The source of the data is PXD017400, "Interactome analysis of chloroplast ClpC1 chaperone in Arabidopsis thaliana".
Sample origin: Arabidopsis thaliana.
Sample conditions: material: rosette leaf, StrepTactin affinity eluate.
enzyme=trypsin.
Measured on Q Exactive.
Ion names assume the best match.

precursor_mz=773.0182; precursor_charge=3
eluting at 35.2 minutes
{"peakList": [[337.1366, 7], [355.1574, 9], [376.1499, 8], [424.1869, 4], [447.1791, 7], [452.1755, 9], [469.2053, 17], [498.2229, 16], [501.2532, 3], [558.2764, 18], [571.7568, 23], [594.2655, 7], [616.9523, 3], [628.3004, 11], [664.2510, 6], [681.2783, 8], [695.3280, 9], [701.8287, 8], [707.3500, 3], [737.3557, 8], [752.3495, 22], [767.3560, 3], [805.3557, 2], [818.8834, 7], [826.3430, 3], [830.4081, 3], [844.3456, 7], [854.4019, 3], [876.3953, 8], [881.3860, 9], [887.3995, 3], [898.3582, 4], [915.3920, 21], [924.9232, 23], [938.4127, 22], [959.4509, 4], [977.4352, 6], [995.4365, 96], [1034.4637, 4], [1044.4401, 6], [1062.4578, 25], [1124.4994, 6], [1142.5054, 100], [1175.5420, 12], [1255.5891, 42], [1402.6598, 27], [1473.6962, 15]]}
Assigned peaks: y(3) 501.2532, y(5) 695.3280, y(6) 752.3495, y(7) 881.3860, y(8) 938.4127, y(9) 995.4365, y(9)^2 498.2229, y(10) 1142.5054, y(10)^2 571.7568, y(11) 1255.5891, y(11)^2 628.3004, y(12) 1402.6598, y(12)^2 701.8287, y(13) 1473.6962, y(13)^2 737.3557, y(14)^2 818.8834, y(15)^2 876.3953, y(16)^2 924.9232, b(3) 355.1574, b(4) 469.2053, b(6) 681.2783, b(7) 844.3456, b(8) 915.3920, b(9) 1062.4578, b(10) 1175.5420, y(9)-H2O 977.4352, y(10)-H2O 1124.4994, b(4)-NH3 452.1755, b(7)-H2O 826.3430, b(8)-NH3 898.3582, b(9)-H2O 1044.4401, a(9) 1034.4637, int PDY 376.1499
Peptide: (-17.03)-QKDNPDYAFLFGGEGHGYYR (confident, 99%)
PTMs: cyclisation to pyroglutamate on the N-terminus
Theoretical neutral mass: 2316.0236 Da
Share of listed intensity explained: 89%
From protein: SUPPRESSOR-OF-WHITE-APRICOT/SURP RNA-binding domain containing protein 1 (SWAP1, O49570)
Protein positions: 152-171
Taxon: Arabidopsis thaliana